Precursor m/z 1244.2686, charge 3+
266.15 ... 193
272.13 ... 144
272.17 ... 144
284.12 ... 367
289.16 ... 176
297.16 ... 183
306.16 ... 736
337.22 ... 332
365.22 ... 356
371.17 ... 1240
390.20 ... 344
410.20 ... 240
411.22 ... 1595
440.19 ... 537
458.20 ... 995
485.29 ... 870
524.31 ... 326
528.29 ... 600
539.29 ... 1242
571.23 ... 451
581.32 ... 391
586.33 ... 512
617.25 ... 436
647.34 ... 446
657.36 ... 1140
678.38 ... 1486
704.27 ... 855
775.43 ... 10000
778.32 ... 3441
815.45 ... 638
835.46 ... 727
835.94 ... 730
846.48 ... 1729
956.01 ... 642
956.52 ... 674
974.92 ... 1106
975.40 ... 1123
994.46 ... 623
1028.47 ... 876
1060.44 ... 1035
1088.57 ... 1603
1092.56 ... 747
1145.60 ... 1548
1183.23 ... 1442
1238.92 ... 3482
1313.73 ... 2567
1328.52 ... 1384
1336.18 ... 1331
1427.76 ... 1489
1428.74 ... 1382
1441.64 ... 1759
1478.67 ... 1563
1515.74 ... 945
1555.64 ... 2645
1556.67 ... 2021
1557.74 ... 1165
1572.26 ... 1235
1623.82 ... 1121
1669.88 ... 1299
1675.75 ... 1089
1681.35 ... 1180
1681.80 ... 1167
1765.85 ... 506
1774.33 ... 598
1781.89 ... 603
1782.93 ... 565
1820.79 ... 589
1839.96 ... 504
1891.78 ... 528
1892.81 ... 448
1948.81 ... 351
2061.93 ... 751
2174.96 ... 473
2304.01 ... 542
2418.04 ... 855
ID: SPWSMDENLMHISYEAGILENPKNQAPPGLYTK (confidence 99%)
Mods: none
Error: +0.9 ppm
Explained intensity: 56%
Source protein: Argininosuccinate synthase (Ass1, P16460)
Neutral mass: 3729.784 Da
Residues the ladder does not order: S1-W3, M5-D6, E7-L9, M10-H11, S13-E15, P22-K23, N24-Q25, Y31-K33
Interpreted peaks:
| m/z | ion |
|---|---|
| 411.22 | y3 |
| 524.31 | y4 |
| 581.32 | y5 |
| 678.38 | y6 |
| 775.43 | y7 |
| 846.48 | y8 |
| 1088.57 | y10 |
| 1313.73 | y12 |
| 657.36 | y12^2+ |
| 1427.76 | y13 |
| 1669.88 | y15 |
| 835.46 | y15^2+ |
| 956.01 | y18^2+ |
| 1145.60 | y21^2+ |
| 1336.18 | y24^2+ |
| 371.17 | b3 |
| 458.20 | b4 |
| 704.27 | b6 |
| 1060.44 | b9 |
| 1328.52 | b11 |
| 1441.64 | b12 |
| 1820.79 | b15 |
| 1891.78 | b16 |
| 1948.81 | b17 |
| 974.92 | b17^2+ |
| 2061.93 | b18 |
| 2174.96 | b19 |
| 2304.01 | b20 |
| 2418.04 | b21 |
| 1478.67 | b26^2+ |
| 956.52 | y9-H2O |
| 440.19 | b4-H2O |
| 571.23 | b5-H2O |
| 266.15 | int. APP |
| 297.16 | int. QAP |
| 365.22 | int. PPGL |
| 539.29 | int. PKNQA |

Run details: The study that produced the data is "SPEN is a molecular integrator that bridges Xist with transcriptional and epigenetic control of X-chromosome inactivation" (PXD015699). Sample species: Mus musculus. Experimental condition: material: nuclear extract; extract: GFP-trap immunoprecipitate. Enzyme used for proteolysis: trypsin. The peptide ions were fragmented by HCD; the mass spectrometer was Q Exactive HF-X.